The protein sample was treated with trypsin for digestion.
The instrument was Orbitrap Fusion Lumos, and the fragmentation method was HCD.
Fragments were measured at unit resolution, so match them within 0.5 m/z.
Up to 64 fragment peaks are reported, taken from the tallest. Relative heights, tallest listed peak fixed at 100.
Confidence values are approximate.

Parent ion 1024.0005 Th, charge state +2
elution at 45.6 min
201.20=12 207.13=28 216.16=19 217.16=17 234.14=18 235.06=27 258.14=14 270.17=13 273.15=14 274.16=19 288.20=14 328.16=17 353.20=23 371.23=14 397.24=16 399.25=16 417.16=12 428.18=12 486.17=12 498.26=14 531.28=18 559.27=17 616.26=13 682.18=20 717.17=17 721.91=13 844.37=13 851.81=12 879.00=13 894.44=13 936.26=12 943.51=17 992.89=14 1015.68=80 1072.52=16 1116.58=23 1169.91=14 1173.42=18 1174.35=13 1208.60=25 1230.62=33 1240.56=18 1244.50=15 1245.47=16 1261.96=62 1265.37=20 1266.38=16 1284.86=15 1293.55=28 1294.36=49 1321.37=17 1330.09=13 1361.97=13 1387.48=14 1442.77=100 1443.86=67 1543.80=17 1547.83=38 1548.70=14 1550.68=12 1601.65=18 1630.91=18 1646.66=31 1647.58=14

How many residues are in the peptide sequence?
Residue count: 20.

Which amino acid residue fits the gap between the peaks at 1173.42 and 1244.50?
The gap equals 71.08 and corresponds to alanine (A), which has a residue mass of 71.04.

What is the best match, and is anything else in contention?
ESEASTPTATEVEALGGELR (probable)

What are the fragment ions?
| m/z | ion |
|---|---|
| 270.17 | y2-H2O |
| 288.20 | y2 |
| 328.16 | b3-H2O |
| 399.25 | b4-H2O or y3-H2O |
| 417.16 | b4 or y3 |
| 486.17 | b5-H2O |
| 531.28 | y5 |
| 721.91 | y14++ |
| 844.37 | y8 |
| 943.51 | y9 |
| 1072.52 | y10 |
| 1173.42 | y11 |
| 1174.35 | y11 M+1 |
| 1244.50 | y12 |
| 1442.77 | y14 |
| 1443.86 | y14 M+1 |
| 1543.80 | y15 |
| 1630.91 | y16 or b17 |

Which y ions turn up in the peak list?
y2, y5, y8, y9, y10, y11, y12, y14 and y15.

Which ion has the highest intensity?
You are looking at y14 at m/z 1442.77, which corresponds to the last 14 residues (PTATEVEALGGELR), charge 1+.

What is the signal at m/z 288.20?
m/z 288.20 corresponds to y2, i.e. the last 2 residues (LR), charge 1+.

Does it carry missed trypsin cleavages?
None were missed.